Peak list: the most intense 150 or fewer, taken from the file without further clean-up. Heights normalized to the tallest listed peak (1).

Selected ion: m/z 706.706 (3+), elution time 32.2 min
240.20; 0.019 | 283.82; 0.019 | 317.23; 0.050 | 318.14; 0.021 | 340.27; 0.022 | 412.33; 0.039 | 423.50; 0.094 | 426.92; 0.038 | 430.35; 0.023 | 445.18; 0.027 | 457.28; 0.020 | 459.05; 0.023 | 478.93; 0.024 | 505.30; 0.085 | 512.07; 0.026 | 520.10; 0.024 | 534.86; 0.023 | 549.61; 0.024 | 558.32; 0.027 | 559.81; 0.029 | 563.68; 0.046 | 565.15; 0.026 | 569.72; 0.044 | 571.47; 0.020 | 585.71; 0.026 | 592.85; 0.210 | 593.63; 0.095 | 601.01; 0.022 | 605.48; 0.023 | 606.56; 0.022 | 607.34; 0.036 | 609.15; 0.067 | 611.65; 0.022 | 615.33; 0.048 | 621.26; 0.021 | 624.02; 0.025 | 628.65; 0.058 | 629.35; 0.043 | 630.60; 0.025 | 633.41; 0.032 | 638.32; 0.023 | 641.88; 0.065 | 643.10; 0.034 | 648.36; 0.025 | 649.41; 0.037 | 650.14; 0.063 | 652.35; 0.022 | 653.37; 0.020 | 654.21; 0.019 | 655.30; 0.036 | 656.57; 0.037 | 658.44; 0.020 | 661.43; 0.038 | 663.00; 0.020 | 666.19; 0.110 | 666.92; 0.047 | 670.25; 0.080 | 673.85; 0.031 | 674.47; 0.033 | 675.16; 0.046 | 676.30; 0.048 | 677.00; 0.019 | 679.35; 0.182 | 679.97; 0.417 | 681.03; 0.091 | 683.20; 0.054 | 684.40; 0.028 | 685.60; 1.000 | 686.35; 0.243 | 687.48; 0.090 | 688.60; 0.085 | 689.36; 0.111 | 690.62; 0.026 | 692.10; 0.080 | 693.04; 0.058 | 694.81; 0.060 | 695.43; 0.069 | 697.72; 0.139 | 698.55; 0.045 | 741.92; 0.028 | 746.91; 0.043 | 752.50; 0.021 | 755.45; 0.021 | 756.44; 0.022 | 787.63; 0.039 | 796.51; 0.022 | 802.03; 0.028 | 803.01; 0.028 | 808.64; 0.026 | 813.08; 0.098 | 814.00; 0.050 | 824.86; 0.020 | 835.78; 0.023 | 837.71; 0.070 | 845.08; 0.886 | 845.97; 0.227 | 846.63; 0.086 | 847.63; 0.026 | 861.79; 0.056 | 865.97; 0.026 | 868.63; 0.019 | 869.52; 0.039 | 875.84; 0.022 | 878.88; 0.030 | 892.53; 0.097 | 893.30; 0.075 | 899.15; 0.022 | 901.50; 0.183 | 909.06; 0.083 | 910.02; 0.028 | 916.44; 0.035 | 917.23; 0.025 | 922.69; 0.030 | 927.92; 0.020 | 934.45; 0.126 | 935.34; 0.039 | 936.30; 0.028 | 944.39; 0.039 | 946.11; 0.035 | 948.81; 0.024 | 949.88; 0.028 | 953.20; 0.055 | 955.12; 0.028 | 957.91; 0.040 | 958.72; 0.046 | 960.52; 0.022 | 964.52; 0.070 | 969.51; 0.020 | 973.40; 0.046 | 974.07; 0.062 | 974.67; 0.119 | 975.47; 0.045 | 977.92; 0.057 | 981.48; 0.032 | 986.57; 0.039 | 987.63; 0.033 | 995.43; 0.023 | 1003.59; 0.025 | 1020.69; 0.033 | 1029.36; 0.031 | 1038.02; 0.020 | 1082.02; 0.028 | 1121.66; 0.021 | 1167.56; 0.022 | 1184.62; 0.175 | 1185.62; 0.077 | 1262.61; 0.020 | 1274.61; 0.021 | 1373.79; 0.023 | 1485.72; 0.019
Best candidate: ATEKPFLM[Oxidation]PIEHVYEIGK (almost certain, 99%)
Modified residues: oxidation on M8
Calculated monoisotopic mass: 2117.0867 Da
Matched intensity: 25%
Bonds covered: 8 of 17
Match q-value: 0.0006
Protein: Elongation factor TU, putative (Tb10.389.0070, Q388R1)
Protein positions: 219-236
Residues the ladder does not order: A1-E3, P5-F6, P9-I10, H12-E15, I16-K18
What each peak is:
ion	m/z
y14^2+	845.08
y10^2+	592.85
b15^2+	901.50
y10	1184.62
b8	934.45
y8	974.67
y11^2+	666.19
b15-H2O^2+	892.53
y7^2+	423.50
y15^2+	909.06
y10 M+1	1185.62
y3	317.23
b8 M+1	935.34
b6	674.47
b4	430.35

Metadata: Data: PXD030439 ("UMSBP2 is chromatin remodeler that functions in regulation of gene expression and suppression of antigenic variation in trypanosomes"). Taxonomy: Trypanosoma brucei. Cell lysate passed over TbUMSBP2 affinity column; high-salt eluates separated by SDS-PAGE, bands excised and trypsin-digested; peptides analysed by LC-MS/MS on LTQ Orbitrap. Sample details: material: cell lysate; treatment: affinity pull-down with TbUMSBP2 bait; extract: high-salt eluate, SDS-PAGE gel band, tryptic digest. For digestion, trypsin was used. The measurements used LTQ Orbitrap as the mass spectrometer and CID for fragmentation. Fragment tolerance: 0.5 m/z.